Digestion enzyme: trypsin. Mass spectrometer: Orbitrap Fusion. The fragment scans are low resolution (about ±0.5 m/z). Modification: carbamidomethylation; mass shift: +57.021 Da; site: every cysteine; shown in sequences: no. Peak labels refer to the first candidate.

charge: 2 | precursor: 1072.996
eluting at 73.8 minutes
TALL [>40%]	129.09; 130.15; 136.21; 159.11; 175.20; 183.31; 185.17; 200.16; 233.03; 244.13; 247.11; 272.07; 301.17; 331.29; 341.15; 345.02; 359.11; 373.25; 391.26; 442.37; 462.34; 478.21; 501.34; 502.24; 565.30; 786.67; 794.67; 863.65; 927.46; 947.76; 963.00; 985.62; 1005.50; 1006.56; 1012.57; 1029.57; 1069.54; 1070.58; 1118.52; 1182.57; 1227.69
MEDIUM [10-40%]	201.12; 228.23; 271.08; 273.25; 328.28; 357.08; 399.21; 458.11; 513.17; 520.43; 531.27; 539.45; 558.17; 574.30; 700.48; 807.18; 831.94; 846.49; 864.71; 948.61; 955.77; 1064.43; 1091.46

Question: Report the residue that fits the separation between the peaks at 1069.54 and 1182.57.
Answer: Between the peaks lies a gap of 113.03, matching leucine or isoleucine (L/I), for which the residue mass is 113.08.

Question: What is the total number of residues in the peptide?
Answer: 21 residues long.

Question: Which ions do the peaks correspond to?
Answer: 565.30 [y_5] | 129.09 [y_1-H2O] | 391.26 [b_4] | 1069.54 [y_10] | 478.21 [y_4] | 1070.58 [y_10 isotope] | 200.16 [y_2-H2O] | 247.11 [b_2] | 1182.57 [y_11] | 1012.57 [y_9] | 331.29 [y_3]

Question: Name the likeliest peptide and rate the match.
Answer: MDSGVETGSVIGGQFDSM[Oxidation]LAK
Assignment confidence: almost certain, 99%
Could also be: nothing close

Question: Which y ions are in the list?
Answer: y3, y4, y5, y9, y10 and y11.